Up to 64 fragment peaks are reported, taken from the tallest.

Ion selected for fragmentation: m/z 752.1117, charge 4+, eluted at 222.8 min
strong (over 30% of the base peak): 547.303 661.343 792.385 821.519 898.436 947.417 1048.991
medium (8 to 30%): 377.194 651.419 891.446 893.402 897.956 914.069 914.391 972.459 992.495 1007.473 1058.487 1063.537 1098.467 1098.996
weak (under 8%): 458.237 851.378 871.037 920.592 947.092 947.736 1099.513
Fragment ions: 792.385: y7, 661.343: y6, 1048.991: b22-H2O++, 547.303: y5, 898.436: y26+++, 1098.996: b23-NH3++, 1007.473: b21++, 992.495: y9, 1063.537: y10, 891.446: y8, 377.194: y3
Call: GAALSAAGMDRVTGDHMGMLATVMNGLAMR (0.90)
Error: +0.1 ppm
Share of listed intensity explained: 60%
Bonds covered: 8 of 29

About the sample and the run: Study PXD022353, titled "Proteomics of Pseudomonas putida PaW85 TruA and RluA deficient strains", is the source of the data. The sample is from Pseudomonas putida KT2440. Experimental condition: strain: PaW85 (KT2440 isogenic); material: whole cells; genotype: truA deletion; medium: M9 glucose + casamino acids; time: mid-log phase. Digestion protease: trypsin. The spectra were recorded on LTQ Orbitrap XL.